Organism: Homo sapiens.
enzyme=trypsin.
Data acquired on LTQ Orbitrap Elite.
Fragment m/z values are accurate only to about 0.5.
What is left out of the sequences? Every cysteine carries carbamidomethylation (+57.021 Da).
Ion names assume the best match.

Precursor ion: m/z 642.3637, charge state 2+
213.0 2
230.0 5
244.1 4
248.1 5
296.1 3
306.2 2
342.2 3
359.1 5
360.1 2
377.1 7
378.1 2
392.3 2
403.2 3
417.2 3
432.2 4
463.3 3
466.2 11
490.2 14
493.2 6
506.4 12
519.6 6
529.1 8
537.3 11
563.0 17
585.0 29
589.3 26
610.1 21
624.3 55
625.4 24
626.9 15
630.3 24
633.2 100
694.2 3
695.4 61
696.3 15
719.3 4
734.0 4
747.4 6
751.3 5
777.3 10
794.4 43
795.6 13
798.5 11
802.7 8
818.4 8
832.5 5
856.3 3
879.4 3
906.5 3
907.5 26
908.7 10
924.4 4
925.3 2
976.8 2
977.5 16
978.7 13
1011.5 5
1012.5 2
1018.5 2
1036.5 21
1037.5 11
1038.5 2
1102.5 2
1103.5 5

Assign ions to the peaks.
296.1  y(2) +DR(+6.02)
466.2  y(4) +GL
537.3  y(5) +A
624.3  y(6) +S
695.4  y(7) +A
794.4  y(8) +V
907.5  y(9) +L
1036.5  y(10) +E
585.0  y(11)(2+) +K(+4.03)
248.1  b(2) +DK(+4.03)
377.1  b(3) +E
490.2  b(4) +L
589.3  b(5) +V
747.4  b(7) +AS
818.4  b(8) +A
1103.5  b(11) +GLD
1018.5  y(10)-H2O
359.1  b(3)-H2O
633.2  prec-H2O(2+)
378.1  b(3) isotope
625.4  y(6) isotope
696.3  y(7) isotope
795.6  y(8) isotope
908.7  y(9) isotope
1037.5  y(10) isotope

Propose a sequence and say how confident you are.
DK(+4.03)ELVASAGLDR(+6.02), 0.99